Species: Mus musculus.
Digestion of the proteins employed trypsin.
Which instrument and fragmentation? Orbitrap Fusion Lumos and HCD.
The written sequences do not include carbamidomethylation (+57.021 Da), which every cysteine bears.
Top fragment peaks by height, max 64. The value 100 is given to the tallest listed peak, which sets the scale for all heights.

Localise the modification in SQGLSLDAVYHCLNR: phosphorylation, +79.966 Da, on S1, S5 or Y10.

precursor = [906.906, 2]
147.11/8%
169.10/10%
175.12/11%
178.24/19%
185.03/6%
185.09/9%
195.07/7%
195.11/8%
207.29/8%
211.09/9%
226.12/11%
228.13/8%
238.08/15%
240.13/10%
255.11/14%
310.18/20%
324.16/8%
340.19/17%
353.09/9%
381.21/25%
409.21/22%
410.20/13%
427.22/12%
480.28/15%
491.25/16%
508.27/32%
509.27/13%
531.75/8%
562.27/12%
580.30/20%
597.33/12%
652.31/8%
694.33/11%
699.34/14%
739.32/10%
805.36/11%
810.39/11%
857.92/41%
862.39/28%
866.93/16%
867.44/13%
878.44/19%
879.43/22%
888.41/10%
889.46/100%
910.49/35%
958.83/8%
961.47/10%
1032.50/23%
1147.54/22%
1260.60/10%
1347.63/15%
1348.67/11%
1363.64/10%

S(+79.97)QGLSLDAVYHCLNR, with S1 as the site. S1 accounts for b3+ at 353.09 and y11+ at 1347.63, which S5 cannot do. Looking at y6+ at 862.39, y8+ at 1032.50 and y9+ at 1147.54, the match is with S1, not with Y10.

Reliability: 99%
Peak labels:
857.92	prec-H3PO4++
862.39	y6+
1032.50	y8+
1147.54	y9+
1347.63	y11+
699.34	y5+
255.11	b3-H3PO4+
562.27	y4+
175.12	y1+
961.47	y7+
1260.60	y10+
353.09	b3+